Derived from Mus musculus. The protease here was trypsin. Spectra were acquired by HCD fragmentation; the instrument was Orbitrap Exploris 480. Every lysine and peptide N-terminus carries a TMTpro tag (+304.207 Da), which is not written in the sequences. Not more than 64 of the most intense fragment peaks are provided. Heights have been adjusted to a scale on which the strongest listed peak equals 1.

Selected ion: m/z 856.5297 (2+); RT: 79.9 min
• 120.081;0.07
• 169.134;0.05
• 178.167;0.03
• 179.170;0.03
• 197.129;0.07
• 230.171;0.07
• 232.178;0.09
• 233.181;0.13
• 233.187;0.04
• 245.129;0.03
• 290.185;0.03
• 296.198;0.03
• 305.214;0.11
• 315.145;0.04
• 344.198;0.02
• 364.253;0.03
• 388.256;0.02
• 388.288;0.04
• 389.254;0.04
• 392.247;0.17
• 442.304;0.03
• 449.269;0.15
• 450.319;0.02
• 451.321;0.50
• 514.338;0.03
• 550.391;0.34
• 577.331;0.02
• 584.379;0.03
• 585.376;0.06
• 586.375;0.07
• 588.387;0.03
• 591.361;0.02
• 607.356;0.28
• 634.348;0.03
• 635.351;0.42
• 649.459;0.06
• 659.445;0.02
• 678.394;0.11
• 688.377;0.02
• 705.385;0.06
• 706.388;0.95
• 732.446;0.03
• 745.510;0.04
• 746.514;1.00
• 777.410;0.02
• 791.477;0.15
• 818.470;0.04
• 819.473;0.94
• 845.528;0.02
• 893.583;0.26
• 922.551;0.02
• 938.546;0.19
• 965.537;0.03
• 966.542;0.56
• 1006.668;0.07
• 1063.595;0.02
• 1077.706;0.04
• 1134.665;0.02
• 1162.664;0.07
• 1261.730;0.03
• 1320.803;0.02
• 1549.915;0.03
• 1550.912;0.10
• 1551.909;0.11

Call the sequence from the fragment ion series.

Precursor m/z = 856.5297, charge = 2+, neutral mass = 1711.045 Da.

The y-ion series, read from the C-terminus, with a start of 19.018 (water plus a proton):
y1 451.321: +432.303 = K(+304.21)
y2 550.391: +99.070 = V
y3 649.459: +99.068 = V
y4 746.514: +97.055 = P
y5 893.583: +147.069 = F
y6 1006.668: +113.085 = L/I
y7 1077.706: +71.038 = A
y9 1320.803: +243.097 = a gap that may be D + Q, or E + N, or G + W (this step gives no order)
Beyond the last y ion, up to the whole peptide (MH+): 391.25 = S with the terminal +304.21

b ladder (N-terminus first), start = proton (1.007):
b1 392.247: +391.240 = S with the terminal +304.21
b2 449.269: +57.022 = G
b3 635.351: +186.082 = W
b4 706.388: +71.037 = A
b5 819.473: +113.085 = L/I
b6 966.542: +147.069 = F
b7 1063.595: +97.053 = P
b8 1162.664: +99.069 = V
b9 1261.730: +99.066 = V
Gap from the last b ion to MH+ - H2O: 432.31 = K(+304.21)

Matched peptide: SGWALFPVVK. Calculated mass: 1711.032 Da. The ladders do not distinguish L from I.

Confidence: very high
Assigned peaks:
451.321,y1
550.391,y2
649.459,y3
746.514,y4
893.583,y5
1006.668,y6
1077.706,y7
1320.803,y9
392.247,b1
449.269,b2
635.351,b3
706.388,b4
819.473,b5
966.542,b6
1063.595,b7
1162.664,b8
1261.730,b9
688.377,b4-H2O
364.253,a1
607.356,a3
678.394,a4
791.477,a5
938.546,a6
1134.665,a8
169.134,int PV-CO
197.129,int PV
245.129,int FP
296.198,int PVV
315.145,int GWA
344.198,int FPV
120.081,imm(F)
305.214,whole tag